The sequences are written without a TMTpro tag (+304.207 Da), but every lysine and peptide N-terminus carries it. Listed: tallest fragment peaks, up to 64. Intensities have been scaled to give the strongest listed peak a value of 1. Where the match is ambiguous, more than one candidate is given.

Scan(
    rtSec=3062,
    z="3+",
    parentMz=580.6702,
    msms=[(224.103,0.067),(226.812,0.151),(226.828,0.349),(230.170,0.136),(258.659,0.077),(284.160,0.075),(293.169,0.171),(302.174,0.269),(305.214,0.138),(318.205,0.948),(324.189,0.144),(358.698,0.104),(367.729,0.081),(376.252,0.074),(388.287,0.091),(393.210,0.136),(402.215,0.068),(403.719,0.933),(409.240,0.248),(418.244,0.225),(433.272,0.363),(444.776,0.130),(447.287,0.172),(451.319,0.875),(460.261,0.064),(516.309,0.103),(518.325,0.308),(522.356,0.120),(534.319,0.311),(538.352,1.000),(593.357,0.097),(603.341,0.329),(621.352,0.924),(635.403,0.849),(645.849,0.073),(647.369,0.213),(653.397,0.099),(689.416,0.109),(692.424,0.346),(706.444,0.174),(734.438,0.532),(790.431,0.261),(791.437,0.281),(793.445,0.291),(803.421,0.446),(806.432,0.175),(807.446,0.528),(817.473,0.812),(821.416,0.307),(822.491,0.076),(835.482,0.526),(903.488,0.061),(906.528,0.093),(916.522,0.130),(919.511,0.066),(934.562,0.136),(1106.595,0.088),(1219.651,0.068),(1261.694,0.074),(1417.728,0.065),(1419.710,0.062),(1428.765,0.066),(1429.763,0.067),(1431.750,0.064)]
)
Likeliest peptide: TREDIPAMAK
Confidence: 98%
Also possible: none in contention
PTMs: only the fixed ones
Molecular formula: C63[13C]14H132N16[15N]4O22S
Backbone bonds with an ion: 5 of 9
Species: Bdellovibrio bacteriovorus
Fragment assignments: y1 at 451.319; y2 at 522.356; y3 at 653.397; y6 at 934.562; b4 at 806.432; b4++ at 403.719; b5 at 919.511; b5++ at 460.261; intact tag at 305.214

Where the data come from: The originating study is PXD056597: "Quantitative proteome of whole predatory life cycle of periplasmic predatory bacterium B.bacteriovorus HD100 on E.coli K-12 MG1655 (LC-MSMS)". The analysed material came from Bdellovibrio bacteriovorus HD100. Conditions of this sample: strain: HD100 and K-12 MG1655; material: cell pellet; genotype: wild type; medium: Ca/HEPES buffer. Proteolysis was carried out with trypsin. Run on Orbitrap Fusion Lumos.